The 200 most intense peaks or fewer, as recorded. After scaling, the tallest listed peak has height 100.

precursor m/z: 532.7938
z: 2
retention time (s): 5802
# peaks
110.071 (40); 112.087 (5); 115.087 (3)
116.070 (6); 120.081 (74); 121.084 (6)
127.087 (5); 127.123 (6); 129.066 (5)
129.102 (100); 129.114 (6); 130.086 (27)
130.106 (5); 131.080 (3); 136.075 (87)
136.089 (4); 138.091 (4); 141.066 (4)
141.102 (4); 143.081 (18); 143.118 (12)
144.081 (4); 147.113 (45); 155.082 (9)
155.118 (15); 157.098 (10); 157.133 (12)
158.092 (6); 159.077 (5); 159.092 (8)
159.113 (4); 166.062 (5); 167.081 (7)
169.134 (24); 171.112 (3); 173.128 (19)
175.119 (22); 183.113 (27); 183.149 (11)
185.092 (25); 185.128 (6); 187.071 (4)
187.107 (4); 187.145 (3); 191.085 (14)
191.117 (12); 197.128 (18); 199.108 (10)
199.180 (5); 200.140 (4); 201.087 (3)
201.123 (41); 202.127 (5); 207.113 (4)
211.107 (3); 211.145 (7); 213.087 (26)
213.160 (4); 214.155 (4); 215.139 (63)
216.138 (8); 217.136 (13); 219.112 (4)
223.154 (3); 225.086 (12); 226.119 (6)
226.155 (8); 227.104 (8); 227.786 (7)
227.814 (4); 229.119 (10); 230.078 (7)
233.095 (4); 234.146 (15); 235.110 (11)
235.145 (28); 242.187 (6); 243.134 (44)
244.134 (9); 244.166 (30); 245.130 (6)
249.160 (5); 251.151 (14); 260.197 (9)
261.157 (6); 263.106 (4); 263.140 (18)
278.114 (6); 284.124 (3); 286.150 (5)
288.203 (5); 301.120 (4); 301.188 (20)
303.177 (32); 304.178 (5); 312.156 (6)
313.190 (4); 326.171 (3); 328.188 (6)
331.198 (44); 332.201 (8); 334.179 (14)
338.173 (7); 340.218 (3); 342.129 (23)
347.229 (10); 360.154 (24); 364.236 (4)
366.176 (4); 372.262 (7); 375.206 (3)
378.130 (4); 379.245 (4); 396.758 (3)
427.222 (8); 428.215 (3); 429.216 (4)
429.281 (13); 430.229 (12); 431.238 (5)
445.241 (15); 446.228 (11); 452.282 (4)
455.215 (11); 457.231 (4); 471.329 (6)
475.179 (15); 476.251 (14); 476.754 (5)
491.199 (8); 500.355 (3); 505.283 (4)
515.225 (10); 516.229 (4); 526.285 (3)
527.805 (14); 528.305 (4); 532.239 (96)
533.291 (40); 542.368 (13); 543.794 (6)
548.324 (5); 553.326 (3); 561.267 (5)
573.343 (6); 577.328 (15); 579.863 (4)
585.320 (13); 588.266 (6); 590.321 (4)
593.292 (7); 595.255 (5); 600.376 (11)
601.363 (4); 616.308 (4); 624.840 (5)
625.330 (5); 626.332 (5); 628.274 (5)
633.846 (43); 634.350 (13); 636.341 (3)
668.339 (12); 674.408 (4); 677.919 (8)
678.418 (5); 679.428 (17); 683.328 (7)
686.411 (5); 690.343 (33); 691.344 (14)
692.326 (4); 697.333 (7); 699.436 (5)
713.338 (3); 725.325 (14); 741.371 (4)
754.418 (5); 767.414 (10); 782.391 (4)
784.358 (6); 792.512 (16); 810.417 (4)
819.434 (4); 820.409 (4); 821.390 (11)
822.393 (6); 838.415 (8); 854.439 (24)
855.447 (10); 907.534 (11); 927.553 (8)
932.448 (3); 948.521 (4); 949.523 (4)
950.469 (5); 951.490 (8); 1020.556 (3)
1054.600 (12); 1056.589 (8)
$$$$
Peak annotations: 147.113 = y1 +K; 260.197 = y2 +I; 505.283 = y4 +NM; 668.339 = y5 +Y; 767.414 = y6 +V; 854.439 = y7 +S; 951.490 = y8 +P; 476.251 = y8++; 211.145 = b2 +LP; 129.102 = y1-H2O; 130.086 = y1-NH3; 242.187 = y2-H2O; 183.149 = a2; 136.075 = Imm-Y; 130.106 = y1-H2O isotope; 476.754 = y8++ isotope; 855.447 = y7 isotope
Plausible peptides:
1) LPSVYNMIK	0.90
Explained intensity: 17%; Cleavages seen: 7 of 8; Protein's organism: Mus musculus; Observed mass: 1063.573 Da; Order taken from the database: N6-M7

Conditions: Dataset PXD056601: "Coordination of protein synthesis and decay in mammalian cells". The sample comes from Mus musculus. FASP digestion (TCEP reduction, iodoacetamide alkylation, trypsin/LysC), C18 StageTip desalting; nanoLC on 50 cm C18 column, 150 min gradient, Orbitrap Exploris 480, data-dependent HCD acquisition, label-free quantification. Proteins were cut into peptides with trypsin. Instrument: Orbitrap Exploris 480 (fragmentation by HCD).